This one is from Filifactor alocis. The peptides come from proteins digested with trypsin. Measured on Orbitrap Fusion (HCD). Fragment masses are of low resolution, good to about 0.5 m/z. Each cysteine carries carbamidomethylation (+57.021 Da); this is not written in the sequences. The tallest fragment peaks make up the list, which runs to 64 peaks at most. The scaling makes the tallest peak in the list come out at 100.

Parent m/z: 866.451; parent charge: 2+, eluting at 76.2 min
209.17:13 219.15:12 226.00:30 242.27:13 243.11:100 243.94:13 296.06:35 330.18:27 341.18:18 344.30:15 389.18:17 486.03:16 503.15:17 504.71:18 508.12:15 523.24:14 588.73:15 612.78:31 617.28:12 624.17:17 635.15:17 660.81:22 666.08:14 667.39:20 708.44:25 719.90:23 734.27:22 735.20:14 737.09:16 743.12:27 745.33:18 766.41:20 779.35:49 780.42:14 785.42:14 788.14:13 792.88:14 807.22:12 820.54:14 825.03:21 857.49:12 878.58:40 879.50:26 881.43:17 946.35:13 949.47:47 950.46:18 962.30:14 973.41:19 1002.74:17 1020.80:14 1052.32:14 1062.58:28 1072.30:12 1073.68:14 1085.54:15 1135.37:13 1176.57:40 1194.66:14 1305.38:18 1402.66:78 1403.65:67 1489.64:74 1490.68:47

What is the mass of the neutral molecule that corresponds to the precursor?
1730.887 Da, found by subtracting 1.00728 from the m/z and multiplying the difference by 2.

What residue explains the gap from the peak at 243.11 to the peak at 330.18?
The two peaks differ by 87.07; this matches serine (S), residue mass 87.03.

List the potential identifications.
NQSPENLAVIYENIK (prob. 99%)

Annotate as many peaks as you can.
| m/z | ion |
|---|---|
| 226.00 | b2-NH3 |
| 243.11 | b2 |
| 330.18 | b3 |
| 503.15 | y4 |
| 588.73 | y10^2 |
| 745.33 | y13^2 |
| 779.35 | y6 |
| 780.42 | y6 isotope |
| 857.49 | precursor-H2O^2 |
| 878.58 | y7 |
| 879.50 | y7 isotope |
| 949.47 | y8 |
| 950.46 | y8 isotope |
| 1062.58 | y9 |
| 1176.57 | y10 |
| 1402.66 | y12 |
| 1403.65 | y12 isotope |
| 1489.64 | y13 |
| 1490.68 | y13 isotope |

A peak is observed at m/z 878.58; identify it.
Ion: y7. m/z: 878.58. Corresponds to the last 7 residues (VIYENIK), charge 1+.

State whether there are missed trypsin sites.
No, none.

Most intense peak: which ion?
The ion at m/z 243.11 is b2, corresponding to the first 2 residues (NQ), charge 1+.